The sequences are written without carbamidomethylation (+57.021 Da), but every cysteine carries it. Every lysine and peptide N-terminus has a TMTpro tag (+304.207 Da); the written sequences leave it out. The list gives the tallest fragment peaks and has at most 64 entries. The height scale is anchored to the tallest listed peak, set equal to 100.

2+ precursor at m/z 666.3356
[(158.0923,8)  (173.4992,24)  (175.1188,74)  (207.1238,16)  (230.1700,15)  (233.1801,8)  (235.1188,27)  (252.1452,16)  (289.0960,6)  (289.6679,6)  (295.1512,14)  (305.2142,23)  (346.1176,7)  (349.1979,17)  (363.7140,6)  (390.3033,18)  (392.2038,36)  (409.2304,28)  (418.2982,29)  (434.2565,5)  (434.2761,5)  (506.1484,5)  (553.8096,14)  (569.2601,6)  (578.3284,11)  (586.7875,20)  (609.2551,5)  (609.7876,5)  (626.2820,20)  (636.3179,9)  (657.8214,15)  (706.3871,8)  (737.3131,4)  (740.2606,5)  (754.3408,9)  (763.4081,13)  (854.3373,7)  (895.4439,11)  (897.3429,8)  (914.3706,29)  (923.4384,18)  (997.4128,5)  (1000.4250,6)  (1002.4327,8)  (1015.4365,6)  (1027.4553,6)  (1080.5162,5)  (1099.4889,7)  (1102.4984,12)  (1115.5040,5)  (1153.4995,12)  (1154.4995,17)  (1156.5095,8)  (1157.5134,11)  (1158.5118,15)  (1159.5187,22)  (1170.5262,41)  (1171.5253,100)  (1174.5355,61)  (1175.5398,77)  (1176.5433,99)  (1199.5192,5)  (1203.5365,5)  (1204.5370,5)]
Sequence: ICQGCPHR - 99%
PTMs: only the fixed ones
Formula: C48[13C]7H91N17[15N]2O15S2
Bond coverage: 6 of 7
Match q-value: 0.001
Observed mass: 1330.657 Da
Order not shown by the fragments: P6-H7
Annotation:
175.1188 y1
409.2304 y3
569.2601 y4
626.2820 y5
754.3408 y6
914.3706 y7
418.2982 b1
578.3284 b2
706.3871 b3
763.4081 b4
923.4384 b5
158.0923 y1-17
295.1512 y2-17
392.2038 y3-17
609.2551 y5-17
737.3131 y6-17
897.3429 y7-17
390.3033 a1
895.4439 a5
657.8214 parent-17(2+)
346.1176 int CQG
506.1484 int CQGC
305.2142 cleaved tag

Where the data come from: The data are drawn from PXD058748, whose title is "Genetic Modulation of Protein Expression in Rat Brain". The biological material was derived from Rattus norvegicus. Conditions of this sample: material: whole brain. For digestion, trypsin was used. The measurements used Orbitrap Fusion as the mass spectrometer and HCD for fragmentation.